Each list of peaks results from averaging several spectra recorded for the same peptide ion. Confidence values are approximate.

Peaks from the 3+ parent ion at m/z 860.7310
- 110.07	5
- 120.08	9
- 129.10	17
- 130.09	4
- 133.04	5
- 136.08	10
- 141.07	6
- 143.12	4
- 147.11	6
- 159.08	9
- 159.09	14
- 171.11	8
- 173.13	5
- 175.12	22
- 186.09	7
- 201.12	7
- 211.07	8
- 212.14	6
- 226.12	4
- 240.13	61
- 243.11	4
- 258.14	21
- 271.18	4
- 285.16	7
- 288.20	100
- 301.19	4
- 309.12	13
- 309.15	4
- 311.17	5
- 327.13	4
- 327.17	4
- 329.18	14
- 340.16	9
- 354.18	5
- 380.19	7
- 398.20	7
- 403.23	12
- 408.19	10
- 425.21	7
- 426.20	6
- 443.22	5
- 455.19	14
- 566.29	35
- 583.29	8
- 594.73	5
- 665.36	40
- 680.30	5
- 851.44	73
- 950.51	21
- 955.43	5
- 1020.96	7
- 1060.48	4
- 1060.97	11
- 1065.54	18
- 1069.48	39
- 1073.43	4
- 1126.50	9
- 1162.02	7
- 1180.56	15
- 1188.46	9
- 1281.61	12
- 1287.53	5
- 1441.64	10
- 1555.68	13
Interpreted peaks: 133.04 immonium C(cam); 136.08 immonium Y; 141.07 b2-H2O; 143.12 internal VA-CO; 159.08 b2; 159.09 immonium W; 171.11 internal VA; 173.13 internal TV-CO; 175.12 y1; 186.09 internal AN; 201.12 internal TV; 240.13 b3-H2O; 243.11 internal NQ; 258.14 b3; 271.18 y2-NH3; 285.16 internal VAN; 288.20 y2; 301.19 a4; 311.17 b4-H2O; 329.18 b4; 340.16 internal PNQ; 403.23 y3; 425.21 b5-H2O; 426.20 b5-NH3; 443.22 b5; 455.19 internal PNQD; 566.29 y4; 583.29 internal PNQDK; 665.36 y5; 851.44 y6; 950.51 y7; 955.43 y15-NH3(2+); 1020.96 y16(2+); 1060.48 y17-H2O(2+); 1060.97 y17-NH3(2+); 1065.54 y8; 1069.48 y17(2+); 1126.50 y18(2+); 1162.02 y19(2+); 1180.56 y9; 1281.61 y10; 1441.64 y11; 1555.68 y12
Call: GTVANPNQDKNC[Carbamidomethyl]TDDVWVYDLR
Reliability: 99%
Other candidates: none close
Formula: C109H166N32O39S
Theoretical neutral mass: 2579.1711 Da
Residues the ladder does not order: G1-T2, N7-K10

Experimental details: The sample originates from Escherichia coli. Frag. method: HCD.